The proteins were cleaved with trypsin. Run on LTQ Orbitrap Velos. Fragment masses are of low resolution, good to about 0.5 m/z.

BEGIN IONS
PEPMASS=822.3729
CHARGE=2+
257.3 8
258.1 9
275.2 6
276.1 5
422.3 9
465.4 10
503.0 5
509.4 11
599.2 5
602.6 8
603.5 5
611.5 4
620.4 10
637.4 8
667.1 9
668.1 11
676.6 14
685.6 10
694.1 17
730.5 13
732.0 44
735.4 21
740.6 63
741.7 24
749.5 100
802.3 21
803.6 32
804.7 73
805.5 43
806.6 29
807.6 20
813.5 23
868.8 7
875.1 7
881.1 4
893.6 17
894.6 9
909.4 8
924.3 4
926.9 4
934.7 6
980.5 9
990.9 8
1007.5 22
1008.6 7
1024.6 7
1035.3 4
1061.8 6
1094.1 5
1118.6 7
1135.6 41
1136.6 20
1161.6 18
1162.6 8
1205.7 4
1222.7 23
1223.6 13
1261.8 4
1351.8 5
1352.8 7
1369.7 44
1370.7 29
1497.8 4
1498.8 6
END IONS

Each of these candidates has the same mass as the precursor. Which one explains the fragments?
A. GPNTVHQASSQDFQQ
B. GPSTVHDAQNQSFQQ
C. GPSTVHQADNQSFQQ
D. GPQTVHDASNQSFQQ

D (GPQTVHDASNQSFQQ).

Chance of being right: 99%
Annotated peaks: y2-H2O (257.3), y2-NH3 (258.1), y2 (275.2), y3 (422.3), b5-H2O (465.4), y4 (509.4), b6 (620.4), y5 (637.4), b13^2+ (685.6), b7 (735.4), b14-H2O^2+ (740.6), b14^2+ (749.5), precursor-H2O^2+ (813.5), b9 (893.6), b9 isotope (894.6), y8 (909.4), b10 (1007.5), b10 isotope (1008.6), y9 (1024.6), b11-NH3 (1118.6), b11 (1135.6), b11 isotope (1136.6), y10 (1161.6), y10 isotope (1162.6), b12-NH3 (1205.7), b12 (1222.7), b12 isotope (1223.6), b13-H2O (1351.8), b13-NH3 (1352.8), b13 (1369.7), b13 isotope (1370.7), b14 (1497.8)